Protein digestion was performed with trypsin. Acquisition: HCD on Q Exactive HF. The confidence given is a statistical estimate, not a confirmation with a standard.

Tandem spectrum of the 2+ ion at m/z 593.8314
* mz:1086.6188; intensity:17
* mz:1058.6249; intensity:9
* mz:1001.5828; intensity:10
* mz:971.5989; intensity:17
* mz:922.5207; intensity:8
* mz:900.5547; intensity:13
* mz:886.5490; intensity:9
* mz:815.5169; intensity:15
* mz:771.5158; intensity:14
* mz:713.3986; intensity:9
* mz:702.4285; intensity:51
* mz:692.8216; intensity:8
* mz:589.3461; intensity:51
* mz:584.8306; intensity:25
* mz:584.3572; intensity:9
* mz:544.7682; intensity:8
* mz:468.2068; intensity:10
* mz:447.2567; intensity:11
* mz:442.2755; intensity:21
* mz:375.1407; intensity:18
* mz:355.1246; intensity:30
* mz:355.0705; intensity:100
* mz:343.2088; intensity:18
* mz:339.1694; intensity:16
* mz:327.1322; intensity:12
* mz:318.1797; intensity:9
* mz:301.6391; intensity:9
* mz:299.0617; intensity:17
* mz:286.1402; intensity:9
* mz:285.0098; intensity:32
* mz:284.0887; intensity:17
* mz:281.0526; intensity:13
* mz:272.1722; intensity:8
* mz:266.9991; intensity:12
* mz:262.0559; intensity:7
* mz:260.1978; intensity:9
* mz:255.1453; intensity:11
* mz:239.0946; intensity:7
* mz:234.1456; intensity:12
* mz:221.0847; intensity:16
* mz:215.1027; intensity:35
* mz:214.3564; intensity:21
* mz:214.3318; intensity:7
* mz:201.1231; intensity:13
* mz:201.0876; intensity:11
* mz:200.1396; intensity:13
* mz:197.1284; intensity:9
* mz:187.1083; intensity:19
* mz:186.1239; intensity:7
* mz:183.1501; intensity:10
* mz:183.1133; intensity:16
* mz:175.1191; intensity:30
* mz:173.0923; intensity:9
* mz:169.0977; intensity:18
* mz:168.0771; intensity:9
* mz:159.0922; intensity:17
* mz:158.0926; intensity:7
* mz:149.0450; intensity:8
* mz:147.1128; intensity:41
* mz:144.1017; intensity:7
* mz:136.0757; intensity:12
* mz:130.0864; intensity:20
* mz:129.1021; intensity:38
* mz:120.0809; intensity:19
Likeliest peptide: QGDALLFVAPR [99%]
Chemical formula: C54H87N15O15 | Calculated monoisotopic mass: 1185.6506 Da | Precursor mass error: -2.0 ppm | Bond coverage: 9 of 10 | Neutral mass: 1185.648 Da | Residues whose order the peaks leave open: Q1-G2
Fragment matches: imm(F) (120.08); a2 (158.09); b2-H2O (168.08); y1 (175.12); y2-NH3 (255.15); y2 (272.17); b3-NH3 (284.09); int FVA (318.18); y3 (343.21); b4-NH3 (355.12); y4 (442.28); b5-NH3 (468.21); p-H2O²⁺ (584.83); y5 (589.35); y6 (702.43); y7 (815.52); y8 (886.55); y9 (1001.58)